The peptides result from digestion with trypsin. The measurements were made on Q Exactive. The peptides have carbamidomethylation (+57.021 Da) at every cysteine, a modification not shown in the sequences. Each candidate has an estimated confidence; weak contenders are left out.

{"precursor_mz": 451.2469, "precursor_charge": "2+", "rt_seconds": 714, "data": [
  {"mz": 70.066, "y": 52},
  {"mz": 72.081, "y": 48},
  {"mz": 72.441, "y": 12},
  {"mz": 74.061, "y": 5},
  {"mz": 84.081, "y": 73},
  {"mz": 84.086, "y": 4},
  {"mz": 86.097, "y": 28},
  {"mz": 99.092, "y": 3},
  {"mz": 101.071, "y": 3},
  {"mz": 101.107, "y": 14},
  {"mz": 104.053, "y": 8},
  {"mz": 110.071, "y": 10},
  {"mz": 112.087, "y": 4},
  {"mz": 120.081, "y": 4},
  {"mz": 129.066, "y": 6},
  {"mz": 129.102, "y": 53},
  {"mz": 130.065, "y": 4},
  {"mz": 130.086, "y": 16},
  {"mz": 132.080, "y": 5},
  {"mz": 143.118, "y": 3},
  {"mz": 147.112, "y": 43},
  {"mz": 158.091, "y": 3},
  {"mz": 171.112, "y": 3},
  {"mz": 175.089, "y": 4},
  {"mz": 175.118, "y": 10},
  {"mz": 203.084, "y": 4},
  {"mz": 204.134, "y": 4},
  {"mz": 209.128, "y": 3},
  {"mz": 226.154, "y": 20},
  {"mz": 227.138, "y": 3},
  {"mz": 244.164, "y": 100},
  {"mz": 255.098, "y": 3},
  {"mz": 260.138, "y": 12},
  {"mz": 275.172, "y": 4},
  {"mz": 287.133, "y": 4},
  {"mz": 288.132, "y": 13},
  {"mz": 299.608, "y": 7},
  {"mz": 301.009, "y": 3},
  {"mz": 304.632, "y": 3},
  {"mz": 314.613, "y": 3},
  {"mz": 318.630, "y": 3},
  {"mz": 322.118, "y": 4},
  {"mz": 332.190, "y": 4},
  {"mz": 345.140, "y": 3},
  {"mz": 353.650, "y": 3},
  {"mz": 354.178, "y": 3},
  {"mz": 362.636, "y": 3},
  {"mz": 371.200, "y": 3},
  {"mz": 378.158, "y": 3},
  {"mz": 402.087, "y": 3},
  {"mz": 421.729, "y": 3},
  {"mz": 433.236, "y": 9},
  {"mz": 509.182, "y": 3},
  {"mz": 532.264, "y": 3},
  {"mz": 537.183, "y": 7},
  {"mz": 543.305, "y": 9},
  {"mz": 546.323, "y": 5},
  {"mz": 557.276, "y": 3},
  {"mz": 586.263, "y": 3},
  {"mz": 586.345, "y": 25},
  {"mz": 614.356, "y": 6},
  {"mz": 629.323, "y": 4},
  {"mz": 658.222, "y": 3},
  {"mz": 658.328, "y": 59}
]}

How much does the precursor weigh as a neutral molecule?
(m/z − 1.00728) × 2 = 900.479 Da.

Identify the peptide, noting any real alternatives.
TWVRDPK
Chance of being right: 90%
Alternatives: none found

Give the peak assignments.
244.164 is y2, 84.081 is imm K-17, 658.328 is b5, 129.102 is y1-18, 70.066 is imm P, 72.081 is imm V, 147.112 is y1, 226.154 is y2-18, 130.086 is y1-17, 101.107 is imm K, 288.132 is b2, 260.138 is a2, 543.305 is b4, 614.356 is y5, 74.061 is a1, 112.087 is imm R-17, 557.276 is int. WVRD, 371.200 is int. VRD, 227.138 is y2-17
Likely interfering peptide: M[Oxidation]HDHVAVITGGAK (3+), giving 275.172 is y3, 332.190 is y4, 433.236 is y5, 537.183 is b4, 546.323 is y6